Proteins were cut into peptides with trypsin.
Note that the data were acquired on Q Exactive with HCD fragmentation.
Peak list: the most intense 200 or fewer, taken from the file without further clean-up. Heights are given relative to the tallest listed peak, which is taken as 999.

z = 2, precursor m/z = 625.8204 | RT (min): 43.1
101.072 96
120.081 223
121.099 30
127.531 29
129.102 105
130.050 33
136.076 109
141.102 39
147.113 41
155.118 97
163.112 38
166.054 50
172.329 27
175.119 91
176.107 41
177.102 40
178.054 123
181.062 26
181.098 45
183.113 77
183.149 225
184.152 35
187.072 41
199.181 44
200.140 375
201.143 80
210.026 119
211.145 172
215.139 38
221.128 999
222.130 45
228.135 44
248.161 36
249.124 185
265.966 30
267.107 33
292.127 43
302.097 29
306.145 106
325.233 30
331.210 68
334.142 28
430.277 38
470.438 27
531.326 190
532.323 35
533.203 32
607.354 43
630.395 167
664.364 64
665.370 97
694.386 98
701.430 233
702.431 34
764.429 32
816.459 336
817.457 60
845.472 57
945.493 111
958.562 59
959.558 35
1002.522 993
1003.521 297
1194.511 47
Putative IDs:
1) TFGEDAVTVGVR | very high
Theoretical neutral mass: 1249.6303 Da | Measured neutral mass: 1249.626 Da
Peak annotations:
F immonium: 120.081
y1: 175.119
internal GE: 187.072
a2: 221.128
a2 13C: 222.130
b2: 249.124
internal GED: 302.097
b3: 306.145
y3: 331.210
internal FGE: 334.142
y4: 430.277
y5: 531.326
y6: 630.395
y7: 701.430
y7 13C: 702.431
y8: 816.459
y8 13C: 817.457
y9: 945.493
y10: 1002.522
y10 13C: 1003.521